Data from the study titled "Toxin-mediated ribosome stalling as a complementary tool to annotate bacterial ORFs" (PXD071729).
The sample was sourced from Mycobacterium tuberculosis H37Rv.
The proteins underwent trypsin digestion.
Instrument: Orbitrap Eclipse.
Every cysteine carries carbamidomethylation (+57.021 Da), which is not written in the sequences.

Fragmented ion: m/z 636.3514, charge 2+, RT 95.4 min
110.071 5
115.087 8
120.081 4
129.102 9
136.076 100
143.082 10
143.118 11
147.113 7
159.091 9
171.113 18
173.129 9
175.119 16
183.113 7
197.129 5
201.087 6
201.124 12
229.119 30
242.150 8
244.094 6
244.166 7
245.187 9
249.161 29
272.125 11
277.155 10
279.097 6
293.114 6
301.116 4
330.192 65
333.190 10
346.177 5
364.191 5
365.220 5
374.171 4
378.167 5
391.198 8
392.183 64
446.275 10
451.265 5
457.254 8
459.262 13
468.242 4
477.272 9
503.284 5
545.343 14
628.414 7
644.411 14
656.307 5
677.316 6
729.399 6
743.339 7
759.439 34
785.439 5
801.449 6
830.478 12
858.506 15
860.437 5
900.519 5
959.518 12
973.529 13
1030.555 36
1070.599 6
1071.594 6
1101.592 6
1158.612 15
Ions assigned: [(175.119, "y1 +R"), (333.190, "y3 +GT"), (446.275, "y4 +I"), (545.343, "y5 +V"), (644.411, "y6 +V"), (759.439, "y7 +D"), (858.506, "y8 +V"), (973.529, "y9 +D"), (1030.555, "y10 +G"), (1101.592, "y11 +A"), (1158.612, "y12 +G"), (171.113, "b2 +LG"), (242.150, "b3 +A"), (143.118, "a2"), (244.094, "int(AGD)"), (272.125, "int(GDV)"), (301.116, "int(GAGD)")]
Candidates, best first:
- LGAGDVDVVIGTR (99%)
Modified residues: none
Chemical formula: C54H94N16O19
Calculated monoisotopic mass: 1270.6881 Da
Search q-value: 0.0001
Measured neutral mass: 1270.688 Da
Order taken from the database: G11-T12